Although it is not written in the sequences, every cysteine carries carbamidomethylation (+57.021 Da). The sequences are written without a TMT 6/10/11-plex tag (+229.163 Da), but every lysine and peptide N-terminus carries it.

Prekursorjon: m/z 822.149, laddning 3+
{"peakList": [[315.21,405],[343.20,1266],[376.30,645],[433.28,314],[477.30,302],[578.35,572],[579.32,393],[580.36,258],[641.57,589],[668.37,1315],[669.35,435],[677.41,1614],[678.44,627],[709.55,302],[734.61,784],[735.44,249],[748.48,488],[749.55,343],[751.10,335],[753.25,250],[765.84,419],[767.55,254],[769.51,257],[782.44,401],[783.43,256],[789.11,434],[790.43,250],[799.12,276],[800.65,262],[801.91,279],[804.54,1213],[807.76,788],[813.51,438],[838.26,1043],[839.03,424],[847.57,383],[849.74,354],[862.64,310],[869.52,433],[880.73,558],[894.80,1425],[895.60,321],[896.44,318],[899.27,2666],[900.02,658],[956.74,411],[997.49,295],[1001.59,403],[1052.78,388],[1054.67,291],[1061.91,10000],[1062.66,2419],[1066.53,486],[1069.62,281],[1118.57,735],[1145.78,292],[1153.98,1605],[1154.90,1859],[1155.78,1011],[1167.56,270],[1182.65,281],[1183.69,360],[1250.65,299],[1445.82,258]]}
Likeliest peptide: not identified
Precursor neutral mass: 2463.425 Da

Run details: Sample from Homo sapiens. Proteins were digested with trypsin. Mass spectrometer: Orbitrap Fusion Lumos. Fragmentation method: CID. Expect fragment mass errors of up to 0.5 m/z.